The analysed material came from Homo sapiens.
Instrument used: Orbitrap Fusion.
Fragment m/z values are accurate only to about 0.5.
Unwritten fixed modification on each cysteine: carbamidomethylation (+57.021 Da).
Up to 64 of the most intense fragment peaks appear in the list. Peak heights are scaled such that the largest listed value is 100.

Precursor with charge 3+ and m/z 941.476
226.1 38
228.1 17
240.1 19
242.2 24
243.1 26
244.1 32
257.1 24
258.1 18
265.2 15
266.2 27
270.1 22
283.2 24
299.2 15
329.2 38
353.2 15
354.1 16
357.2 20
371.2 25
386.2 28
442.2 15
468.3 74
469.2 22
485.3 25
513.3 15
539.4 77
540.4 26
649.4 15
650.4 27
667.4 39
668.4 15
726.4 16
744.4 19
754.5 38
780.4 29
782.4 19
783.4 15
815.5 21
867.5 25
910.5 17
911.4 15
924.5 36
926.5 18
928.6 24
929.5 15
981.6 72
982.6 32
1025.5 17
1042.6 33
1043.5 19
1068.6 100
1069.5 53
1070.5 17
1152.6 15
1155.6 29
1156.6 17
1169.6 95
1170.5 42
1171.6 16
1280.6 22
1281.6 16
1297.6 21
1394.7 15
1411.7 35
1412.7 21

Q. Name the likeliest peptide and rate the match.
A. VSGLQGSDALNIQQNQTSGGSLQAGQQK(+8.01)
P(correct): 0.99

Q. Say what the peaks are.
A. 283.2 -> y2 +QK(+8.01); 468.3 -> y4 +GQ; 539.4 -> y5 +A; 270.1 -> y5^2; 667.4 -> y6 +Q; 780.4 -> y7 +L; 867.5 -> y8 +S; 924.5 -> y9 +G; 981.6 -> y10 +G; 1068.6 -> y11 +S; 1169.6 -> y12 +T; 1297.6 -> y13 +Q; 244.1 -> b3 +VSG; 357.2 -> b4 +L; 485.3 -> b5 +Q; 744.4 -> b8 +GSD; 815.5 -> b9 +A; 928.6 -> b10 +L; 1042.6 -> b11 +N; 1155.6 -> b12 +I; 265.2 -> y2-H2O; 266.2 -> y2-NH3; 650.4 -> y6-NH3; 1152.6 -> y12-NH3; 226.1 -> b3-H2O; 726.4 -> b8-H2O; 910.5 -> b10-H2O; 1025.5 -> b11-NH3; 754.5 -> b15-H2O^2; 329.2 -> a4; 649.4 -> y6-H2O or y13^2; 1394.7 -> y14-NH3 or b14-NH3; 1411.7 -> y14 or b14; 469.2 -> y4 M+1; 540.4 -> y5 M+1; 668.4 -> y6 M+1; 929.5 -> b10 M+1; 982.6 -> y10 M+1; 1043.5 -> b11 M+1; 1069.5 -> y11 M+1; 1156.6 -> b12 M+1; 1170.5 -> y12 M+1

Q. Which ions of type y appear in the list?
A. y2, y4, y5, y6, y7, y8, y9, y10, y11, y12 and y13.

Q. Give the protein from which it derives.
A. Transcription factor Sp1 (SP1, P08047), residues 359 to 386.